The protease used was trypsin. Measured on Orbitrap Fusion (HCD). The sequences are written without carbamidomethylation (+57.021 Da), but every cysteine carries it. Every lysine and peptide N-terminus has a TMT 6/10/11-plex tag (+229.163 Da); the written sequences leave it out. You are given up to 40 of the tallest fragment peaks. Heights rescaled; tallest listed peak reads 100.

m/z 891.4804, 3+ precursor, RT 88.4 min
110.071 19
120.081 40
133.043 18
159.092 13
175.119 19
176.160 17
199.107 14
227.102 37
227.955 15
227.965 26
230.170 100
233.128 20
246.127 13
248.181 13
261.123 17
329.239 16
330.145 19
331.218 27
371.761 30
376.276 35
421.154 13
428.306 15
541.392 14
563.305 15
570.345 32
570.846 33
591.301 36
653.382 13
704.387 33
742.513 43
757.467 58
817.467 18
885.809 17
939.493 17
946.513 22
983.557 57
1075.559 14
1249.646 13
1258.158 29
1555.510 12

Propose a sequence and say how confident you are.
TMELIEELTEDKENYK
Confidence: firm, 99%

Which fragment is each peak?
376.276 -> y1; 653.382 -> y3; 570.345 -> y5^2; 331.218 -> b1; 591.301 -> b3; 704.387 -> b4; 817.467 -> b5; 946.513 -> b6; 1075.559 -> b7; 563.305 -> a3; 885.809 -> parent-NH3^3; 230.170 -> cleaved tag; 570.846 -> y5^2 isotope

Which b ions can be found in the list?
b1, b3, b4, b5, b6 and b7.

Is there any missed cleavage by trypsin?
Missed after K12; count 1.